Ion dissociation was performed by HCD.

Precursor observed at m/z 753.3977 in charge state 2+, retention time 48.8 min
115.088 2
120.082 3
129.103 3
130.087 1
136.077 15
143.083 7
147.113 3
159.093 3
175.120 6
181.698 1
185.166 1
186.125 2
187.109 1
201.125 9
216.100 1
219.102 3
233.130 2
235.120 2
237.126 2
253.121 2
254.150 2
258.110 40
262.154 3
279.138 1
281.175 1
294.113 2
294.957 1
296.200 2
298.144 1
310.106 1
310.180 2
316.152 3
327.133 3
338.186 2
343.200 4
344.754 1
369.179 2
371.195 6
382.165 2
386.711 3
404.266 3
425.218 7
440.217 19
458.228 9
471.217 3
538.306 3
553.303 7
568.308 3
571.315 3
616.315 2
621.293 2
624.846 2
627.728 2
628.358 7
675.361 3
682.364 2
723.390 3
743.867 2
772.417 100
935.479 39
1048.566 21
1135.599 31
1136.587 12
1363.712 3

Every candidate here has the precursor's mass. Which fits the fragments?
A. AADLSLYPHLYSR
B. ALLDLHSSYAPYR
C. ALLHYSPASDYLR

AADLSLYPHLYSR, listed as A.

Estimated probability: 99%
Identified fragments: 772.417 y6, 258.110 b3, 935.479 y7, 1135.599 y9, 1048.566 y8, 440.217 b5-18, 136.077 imm(Y), 201.125 int. LS, 458.228 b5, 553.303 b6-18, 425.218 y3, 143.083 b2, 175.120 y1, 371.195 b4, 343.200 a4, 675.361 y5, 538.306 y4, 262.154 y2, 571.315 b6, 316.152 int. DLS, 568.308 y9^2, 386.711 y6^2, 1363.712 y11, 235.120 int. PH, 624.846 y10^2, 115.088 a2, 682.364 y11^2, 298.144 int. DLS-18